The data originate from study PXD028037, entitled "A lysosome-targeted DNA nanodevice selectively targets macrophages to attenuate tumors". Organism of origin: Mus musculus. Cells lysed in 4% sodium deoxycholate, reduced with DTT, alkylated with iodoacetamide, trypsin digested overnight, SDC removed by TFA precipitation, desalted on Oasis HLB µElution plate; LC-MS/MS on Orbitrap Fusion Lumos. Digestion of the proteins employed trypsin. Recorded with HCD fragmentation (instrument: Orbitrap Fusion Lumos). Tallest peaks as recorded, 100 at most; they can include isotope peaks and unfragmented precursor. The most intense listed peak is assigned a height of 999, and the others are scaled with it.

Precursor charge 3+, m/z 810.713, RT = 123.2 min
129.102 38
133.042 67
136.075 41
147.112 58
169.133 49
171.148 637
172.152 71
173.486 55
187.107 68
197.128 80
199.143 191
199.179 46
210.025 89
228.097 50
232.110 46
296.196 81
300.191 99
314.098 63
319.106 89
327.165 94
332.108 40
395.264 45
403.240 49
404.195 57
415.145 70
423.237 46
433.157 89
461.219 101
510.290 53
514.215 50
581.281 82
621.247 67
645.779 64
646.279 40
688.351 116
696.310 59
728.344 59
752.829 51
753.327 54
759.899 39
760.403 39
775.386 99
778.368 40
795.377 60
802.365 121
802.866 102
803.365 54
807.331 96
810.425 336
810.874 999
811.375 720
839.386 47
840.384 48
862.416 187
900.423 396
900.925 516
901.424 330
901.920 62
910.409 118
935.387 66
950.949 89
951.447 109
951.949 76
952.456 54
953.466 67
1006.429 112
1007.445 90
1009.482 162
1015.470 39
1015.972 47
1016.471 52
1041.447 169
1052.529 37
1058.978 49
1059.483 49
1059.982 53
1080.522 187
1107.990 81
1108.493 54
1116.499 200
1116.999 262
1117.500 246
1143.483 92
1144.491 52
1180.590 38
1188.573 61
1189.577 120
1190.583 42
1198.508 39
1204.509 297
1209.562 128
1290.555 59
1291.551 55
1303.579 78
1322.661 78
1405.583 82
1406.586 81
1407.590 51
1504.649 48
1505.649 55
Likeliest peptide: VVN(deam)SETPVVVDFHAQWC(cam)GPC(cam)K
Conf.: confident
Molecular formula: C107H160N28O33S2; Share of listed intensity explained: 51%; From protein: Thioredoxin, mitochondrial (Txn2, P97493); Location: 74-94; Taxon: Mus musculus; Order not shown by the fragments: P19-C20
Fragment assignments: 129.102 = y(1)-H2O; 133.042 = C(cam) immonium; 147.112 = y(1); 171.148 = a(2); 172.152 = a(2) isotope; 199.143 = b(2); 296.196 = internal PVV; 314.098 = internal N(deam)SE-H2O; 332.108 = internal N(deam)SE; 395.264 = internal PVVV; 404.195 = y(3); 433.157 = internal N(deam)SET; 461.219 = y(4); 510.290 = internal PVVVD; 621.247 = y(5); 645.779 = y(10)++; 646.279 = y(10)++ isotope; 728.344 = b(7); 752.829 = y(12)++; 753.327 = y(12)++ isotope; 802.365 = y(13)++; 802.866 = y(13)++ isotope; 803.365 = y(13)++ 2nd isotope; 807.331 = y(6); 900.423 = y(15)++; 900.925 = y(15)++ isotope; 901.424 = y(15)++ 2nd isotope; 901.920 = y(15)++ 3rd isotope; 935.387 = y(7); 950.949 = y(16)++; 951.447 = y(16)++ isotope; 951.949 = y(16)++ 2nd isotope; 952.456 = y(16)++ 3rd isotope; 1006.429 = y(8); 1015.470 = y(17)++; 1015.972 = y(17)++ isotope; 1016.471 = y(17)++ 2nd isotope; 1058.978 = y(18)++; 1059.483 = y(18)++ isotope; 1059.982 = y(18)++ 2nd isotope; 1107.990 = y(19)-NH3++; 1108.493 = y(19)-NH3++ isotope; 1116.499 = y(19)++; 1116.999 = y(19)++ isotope; 1117.500 = y(19)++ 2nd isotope; 1143.483 = y(9); 1144.491 = y(9) isotope; 1290.555 = y(10); 1291.551 = y(10) isotope; 1405.583 = y(11); 1406.586 = y(11) isotope; 1407.590 = y(11) 2nd isotope; 1504.649 = y(12); 1505.649 = y(12) isotope